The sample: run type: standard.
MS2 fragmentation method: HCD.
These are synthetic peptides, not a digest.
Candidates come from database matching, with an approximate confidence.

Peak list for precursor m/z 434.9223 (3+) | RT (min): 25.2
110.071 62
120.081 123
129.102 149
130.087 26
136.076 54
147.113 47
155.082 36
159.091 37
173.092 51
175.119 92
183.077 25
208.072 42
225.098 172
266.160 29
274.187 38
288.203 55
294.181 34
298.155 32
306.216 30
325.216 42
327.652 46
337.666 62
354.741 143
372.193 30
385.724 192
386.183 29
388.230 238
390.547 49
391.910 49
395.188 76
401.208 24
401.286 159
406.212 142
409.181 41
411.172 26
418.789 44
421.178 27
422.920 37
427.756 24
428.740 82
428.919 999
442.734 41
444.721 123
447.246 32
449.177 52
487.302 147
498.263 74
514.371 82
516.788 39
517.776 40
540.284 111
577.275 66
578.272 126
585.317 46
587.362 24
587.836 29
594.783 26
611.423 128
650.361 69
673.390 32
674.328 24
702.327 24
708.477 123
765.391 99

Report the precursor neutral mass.
Multiplying (m/z − 1.00728) by 3 gives a neutral mass of 1301.745 Da.

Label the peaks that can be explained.
y1 +R = 175.119, y2 +I = 288.203, y3 +L = 401.286, y4 +L = 514.371, y5 +P = 611.423, y5²⁺ = 306.216, y6 +P = 708.477, y6²⁺ = 354.741, y7²⁺ +K = 418.789, y8³⁺ +H = 325.216, y10²⁺ +AE = 587.362, y10³⁺ = 391.910, b2-H2O = 183.077, b4-H2O = 449.177, b5-H2O = 577.275, b6-H2O = 674.328, b6-H2O²⁺ = 337.666, b8-H2O²⁺ = 442.734, a2 = 173.092, precursor-H2O³⁺ = 428.919, internal-HK = 266.160, imm H = 110.071

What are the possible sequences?
EAEHKPPLLIR
Match confidence: confident, 99%
Next best: nothing close